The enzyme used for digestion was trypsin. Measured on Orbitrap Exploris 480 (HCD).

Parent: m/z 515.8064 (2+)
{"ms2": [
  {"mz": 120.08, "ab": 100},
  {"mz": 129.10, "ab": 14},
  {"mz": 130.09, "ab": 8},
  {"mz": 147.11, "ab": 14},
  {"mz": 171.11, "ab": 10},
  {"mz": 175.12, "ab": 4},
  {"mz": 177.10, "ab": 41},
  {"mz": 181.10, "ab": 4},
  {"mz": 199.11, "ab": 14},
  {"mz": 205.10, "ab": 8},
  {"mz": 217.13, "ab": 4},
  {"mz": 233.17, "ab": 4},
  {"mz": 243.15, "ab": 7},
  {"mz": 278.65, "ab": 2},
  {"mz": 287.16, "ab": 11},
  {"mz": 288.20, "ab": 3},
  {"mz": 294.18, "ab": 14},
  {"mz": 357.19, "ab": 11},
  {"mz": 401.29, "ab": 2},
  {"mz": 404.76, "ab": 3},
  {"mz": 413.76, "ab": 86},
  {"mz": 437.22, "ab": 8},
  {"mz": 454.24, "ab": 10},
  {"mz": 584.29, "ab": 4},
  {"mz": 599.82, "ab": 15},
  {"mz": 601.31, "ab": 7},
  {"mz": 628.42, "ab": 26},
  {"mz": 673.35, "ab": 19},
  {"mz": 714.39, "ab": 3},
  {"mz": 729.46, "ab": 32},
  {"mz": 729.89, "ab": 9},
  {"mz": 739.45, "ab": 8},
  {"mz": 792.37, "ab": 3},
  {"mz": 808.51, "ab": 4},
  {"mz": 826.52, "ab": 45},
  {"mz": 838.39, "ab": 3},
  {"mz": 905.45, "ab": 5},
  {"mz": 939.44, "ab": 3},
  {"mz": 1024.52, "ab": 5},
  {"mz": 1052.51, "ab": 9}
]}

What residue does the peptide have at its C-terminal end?
Arginine (R).

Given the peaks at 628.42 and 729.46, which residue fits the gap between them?
The spacing of 101.04 matches threonine (T), whose residue mass is 101.05.

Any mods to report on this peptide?
The answer is no.

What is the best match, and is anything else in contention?
GFPTINILR, confident

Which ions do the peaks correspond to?
120.08  immonium F
413.76  y(7) 2+
826.52  y(7)
177.10  a(2)
729.46  y(6)
628.42  y(5)
199.11  PT internal
171.11  PT-CO internal
205.10  b(2)
808.51  y(7)-H2O
175.12  y(1)
181.10  PT-H2O internal
404.76  y(7)-H2O 2+
288.20  y(2)
401.29  y(3)

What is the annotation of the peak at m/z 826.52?
The signal at m/z 826.52 corresponds to y(7), namely the last 7 residues (PTINILR), charge 1+.

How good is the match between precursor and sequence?
Taking 515.8058 as the calculated m/z, the error equals +1.1 ppm.

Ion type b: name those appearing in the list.
b2.

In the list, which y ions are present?
y1, y2, y3, y5, y6 and y7.